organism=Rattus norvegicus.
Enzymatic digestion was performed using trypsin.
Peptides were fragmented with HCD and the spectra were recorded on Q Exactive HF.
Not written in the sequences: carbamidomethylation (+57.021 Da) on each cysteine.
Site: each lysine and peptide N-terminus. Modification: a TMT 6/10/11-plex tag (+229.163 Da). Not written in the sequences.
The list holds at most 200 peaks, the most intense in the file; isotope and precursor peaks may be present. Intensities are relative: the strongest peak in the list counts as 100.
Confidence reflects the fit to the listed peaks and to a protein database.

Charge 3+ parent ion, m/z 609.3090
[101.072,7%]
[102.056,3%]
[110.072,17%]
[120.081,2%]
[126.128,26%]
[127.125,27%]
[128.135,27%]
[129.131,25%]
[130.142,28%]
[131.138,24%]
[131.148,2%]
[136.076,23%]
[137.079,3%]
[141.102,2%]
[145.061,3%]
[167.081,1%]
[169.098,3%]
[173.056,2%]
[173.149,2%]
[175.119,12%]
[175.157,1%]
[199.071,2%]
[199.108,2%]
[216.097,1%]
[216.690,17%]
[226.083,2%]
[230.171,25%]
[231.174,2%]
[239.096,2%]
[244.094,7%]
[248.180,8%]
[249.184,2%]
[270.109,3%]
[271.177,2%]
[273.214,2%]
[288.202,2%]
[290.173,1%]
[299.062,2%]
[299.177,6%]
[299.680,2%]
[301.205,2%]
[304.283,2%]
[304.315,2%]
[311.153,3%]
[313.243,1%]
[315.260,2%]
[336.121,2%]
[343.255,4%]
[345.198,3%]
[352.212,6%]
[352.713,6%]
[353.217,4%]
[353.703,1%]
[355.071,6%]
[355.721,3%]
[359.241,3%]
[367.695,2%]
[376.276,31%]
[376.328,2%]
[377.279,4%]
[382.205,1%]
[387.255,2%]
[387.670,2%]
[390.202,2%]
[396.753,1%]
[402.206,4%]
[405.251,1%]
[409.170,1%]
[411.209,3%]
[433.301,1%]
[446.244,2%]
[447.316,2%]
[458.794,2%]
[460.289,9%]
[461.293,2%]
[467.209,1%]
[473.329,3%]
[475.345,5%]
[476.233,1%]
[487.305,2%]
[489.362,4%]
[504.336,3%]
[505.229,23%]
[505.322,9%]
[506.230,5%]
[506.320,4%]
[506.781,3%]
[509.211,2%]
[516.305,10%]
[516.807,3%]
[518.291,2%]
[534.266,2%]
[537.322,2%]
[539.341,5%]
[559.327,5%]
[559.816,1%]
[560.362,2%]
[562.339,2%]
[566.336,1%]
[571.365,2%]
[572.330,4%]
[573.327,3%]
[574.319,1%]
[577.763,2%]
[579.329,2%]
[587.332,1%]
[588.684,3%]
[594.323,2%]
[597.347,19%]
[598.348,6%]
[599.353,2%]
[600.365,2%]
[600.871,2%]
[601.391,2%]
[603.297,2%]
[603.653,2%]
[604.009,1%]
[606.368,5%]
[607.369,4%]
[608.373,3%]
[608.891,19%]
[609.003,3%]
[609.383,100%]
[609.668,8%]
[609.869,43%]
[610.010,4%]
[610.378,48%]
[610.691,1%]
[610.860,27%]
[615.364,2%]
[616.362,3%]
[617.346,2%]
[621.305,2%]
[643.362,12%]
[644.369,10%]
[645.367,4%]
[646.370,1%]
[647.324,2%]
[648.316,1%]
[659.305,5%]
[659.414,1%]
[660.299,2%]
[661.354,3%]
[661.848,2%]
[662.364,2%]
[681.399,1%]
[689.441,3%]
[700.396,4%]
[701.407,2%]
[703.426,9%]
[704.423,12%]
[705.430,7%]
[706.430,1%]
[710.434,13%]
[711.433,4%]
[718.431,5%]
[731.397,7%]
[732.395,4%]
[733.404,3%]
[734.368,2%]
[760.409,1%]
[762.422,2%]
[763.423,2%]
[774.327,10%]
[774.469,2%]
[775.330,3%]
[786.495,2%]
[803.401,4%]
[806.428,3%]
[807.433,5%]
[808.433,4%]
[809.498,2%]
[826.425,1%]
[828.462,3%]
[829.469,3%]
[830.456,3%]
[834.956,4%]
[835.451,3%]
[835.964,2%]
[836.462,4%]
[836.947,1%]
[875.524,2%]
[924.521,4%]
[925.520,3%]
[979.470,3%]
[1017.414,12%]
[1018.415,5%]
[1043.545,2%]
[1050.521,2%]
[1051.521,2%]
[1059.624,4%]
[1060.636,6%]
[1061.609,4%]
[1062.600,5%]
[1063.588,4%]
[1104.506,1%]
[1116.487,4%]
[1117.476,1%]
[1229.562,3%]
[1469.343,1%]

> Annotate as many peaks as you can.
ion	m/z
y1	175.119
y2	288.202
y3	359.241
y4	460.289
y5	597.347
y5(2+)	299.177
y6	710.434
y6(2+)	355.721
y7	809.498
y7(2+)	405.251
y8	924.521
y12(2+)	661.354
b1	390.202
b2	505.229
b4	659.305
b5	774.327
b7	1017.414
b8	1116.487
b9	1229.562
y2-NH3	271.177
y5-H2O	579.329
y5-H2O(2+)	290.173
y9-NH3(2+)	518.291
precursor-H2O(3+)	603.297
int DPG	270.109
immonium Q	101.072
immonium H	110.072
intact tag	230.171
reporter ion	126.128
reporter ion	127.125
reporter ion	128.135
reporter ion	129.131
reporter ion	130.142
reporter ion	131.138
reporter ion	131.148
intact tag+i	231.174
y5(2+)+i	299.680
y4+i	461.293
b2+i	506.230
y5+i	598.348
y5+2i	599.353
y6+i	711.433
b5+i	775.330
y8+i	925.520
b7+i	1018.415

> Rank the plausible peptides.
* CDPGDQDVIHTALR (near certain, 99%)

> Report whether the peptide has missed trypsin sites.
Missed sites: 0.

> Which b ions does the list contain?
b1, b2, b4, b5, b7, b8 and b9.